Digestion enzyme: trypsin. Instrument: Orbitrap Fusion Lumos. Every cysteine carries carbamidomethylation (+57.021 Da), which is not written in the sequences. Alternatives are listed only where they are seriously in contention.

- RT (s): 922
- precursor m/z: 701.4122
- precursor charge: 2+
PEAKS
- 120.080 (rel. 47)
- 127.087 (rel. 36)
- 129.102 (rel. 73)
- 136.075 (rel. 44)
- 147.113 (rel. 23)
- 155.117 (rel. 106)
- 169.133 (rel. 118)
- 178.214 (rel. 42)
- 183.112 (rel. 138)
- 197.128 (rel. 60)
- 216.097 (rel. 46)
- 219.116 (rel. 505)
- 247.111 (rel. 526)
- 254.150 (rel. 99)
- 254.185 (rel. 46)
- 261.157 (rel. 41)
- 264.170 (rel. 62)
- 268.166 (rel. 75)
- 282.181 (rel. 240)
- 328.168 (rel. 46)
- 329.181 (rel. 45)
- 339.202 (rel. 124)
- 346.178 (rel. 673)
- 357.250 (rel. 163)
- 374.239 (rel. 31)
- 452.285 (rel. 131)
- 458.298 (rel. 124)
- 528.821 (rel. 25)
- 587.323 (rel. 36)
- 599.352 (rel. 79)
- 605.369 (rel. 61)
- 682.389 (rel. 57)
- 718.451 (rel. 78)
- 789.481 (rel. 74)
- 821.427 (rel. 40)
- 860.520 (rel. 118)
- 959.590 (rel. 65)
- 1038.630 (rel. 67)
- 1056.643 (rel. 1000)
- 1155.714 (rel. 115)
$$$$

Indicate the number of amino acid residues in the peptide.
Residue count: 13.

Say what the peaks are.
| m/z | ion |
|---|---|
| 120.080 | imm. F |
| 129.102 | y1-H2O+ |
| 147.113 | y1+ |
| 169.133 | int(VP-CO) |
| 183.112 | b2-CH4SO+ |
| 197.128 | int(VP) |
| 219.116 | a2+ |
| 247.111 | b2+ |
| 261.157 | int(LF) |
| 268.166 | int(PVA) |
| 282.181 | b3-CH4SO+ |
| 328.168 | b3-H2O+ |
| 339.202 | int(PVAA) |
| 346.178 | b3+ |
| 357.250 | y3+ |
| 452.285 | int(PVAAL) |
| 458.298 | y4+ |
| 528.821 | y10++ |
| 599.352 | int(PVAALF) |
| 605.369 | y5+ |
| 718.451 | y6+ |
| 789.481 | y7+ |
| 860.520 | y8+ |
| 959.590 | y9+ |
| 1038.630 | y10-H2O+ |
| 1056.643 | y10+ |
| 1155.714 | y11+ |

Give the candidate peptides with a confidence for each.
1) M[Oxidation]VVPVAALFTPLK, 99%

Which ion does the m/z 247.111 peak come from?
It is b2+ at m/z 247.111: the first 2 residues (MV), charge 1+.